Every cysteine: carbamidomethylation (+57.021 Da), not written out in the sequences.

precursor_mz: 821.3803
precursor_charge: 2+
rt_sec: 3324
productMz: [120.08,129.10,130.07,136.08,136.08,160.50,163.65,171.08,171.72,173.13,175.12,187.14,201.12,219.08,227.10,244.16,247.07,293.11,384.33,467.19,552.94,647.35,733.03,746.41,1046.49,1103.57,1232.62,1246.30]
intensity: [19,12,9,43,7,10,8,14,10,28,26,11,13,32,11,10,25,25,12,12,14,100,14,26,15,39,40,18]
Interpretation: DMYEDELVPVFER (0.99)
PTMs: none | Chemical formula: C73H108N16O25S | Precursor mass error: +4.2 ppm | Explained intensity: 62% | Protein match: Probable RNA-binding protein 46 (Rbm46, P86049) | Order not shown by the fragments: D1-M2, D5-L7, P9-E12
Matched peaks: 120.08 imm. F, 136.08 imm. Y, 175.12 y(1)+, 219.08 a(2)+, 247.07 b(2)+, 293.11 internal YE, 647.35 y(5)+, 746.41 y(6)+, 1103.57 y(9)+, 1232.62 y(10)+

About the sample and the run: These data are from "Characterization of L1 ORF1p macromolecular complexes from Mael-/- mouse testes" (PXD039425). The sample was obtained from Mus musculus. Protease used: trypsin. Acquisition: HCD on Q Exactive.